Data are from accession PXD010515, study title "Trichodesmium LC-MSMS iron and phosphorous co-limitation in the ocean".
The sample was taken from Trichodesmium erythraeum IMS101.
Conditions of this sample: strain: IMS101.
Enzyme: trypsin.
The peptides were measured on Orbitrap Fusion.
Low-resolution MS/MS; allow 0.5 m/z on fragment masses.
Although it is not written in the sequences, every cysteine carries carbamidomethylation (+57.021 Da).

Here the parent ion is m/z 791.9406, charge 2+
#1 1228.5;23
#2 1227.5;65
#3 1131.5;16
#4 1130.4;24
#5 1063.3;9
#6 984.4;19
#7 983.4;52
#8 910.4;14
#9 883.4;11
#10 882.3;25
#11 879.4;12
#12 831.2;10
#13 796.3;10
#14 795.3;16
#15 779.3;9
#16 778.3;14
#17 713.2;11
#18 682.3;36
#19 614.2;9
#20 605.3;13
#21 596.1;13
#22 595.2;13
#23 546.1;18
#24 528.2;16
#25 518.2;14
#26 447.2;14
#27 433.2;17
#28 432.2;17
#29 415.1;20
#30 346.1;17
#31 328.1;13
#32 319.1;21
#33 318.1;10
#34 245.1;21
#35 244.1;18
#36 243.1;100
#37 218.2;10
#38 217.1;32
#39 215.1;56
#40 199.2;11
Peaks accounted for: 319.1 (y(3)); 432.2 (y(4)); 595.2 (y(5)); 682.3 (y(6)); 795.3 (y(7)); 882.3 (y(8)); 983.4 (y(9)); 1130.4 (y(10)); 1227.5 (y(11)); 614.2 (y(11) 2+); 243.1 (b(2)); 415.1 (y(4)-NH3); 778.3 (y(7)-NH3); 605.3 (y(11)-H2O 2+); 215.1 (a(2)); 328.1 (a(3)); 779.3 (y(7)-NH3 iso1); 796.3 (y(7) iso1); 984.4 (y(9) iso1); 1131.5 (y(10) iso1); 1228.5 (y(11) iso1)
Best hit: IEIPFTSISYLTAK (99%)
Calculated monoisotopic mass: 1581.8654 Da | Precursor error: +0.8 ppm | Share of listed intensity explained: 67% | Backbone bonds with an ion: 10 of 13 | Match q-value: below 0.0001 | Protein match: Peptidase S9, prolyl oligopeptidase active site region (Tery_1371, Q115Z2) | Precursor neutral mass: 1581.867 Da | Residues whose order the peaks leave open: I1-E2, T12-K14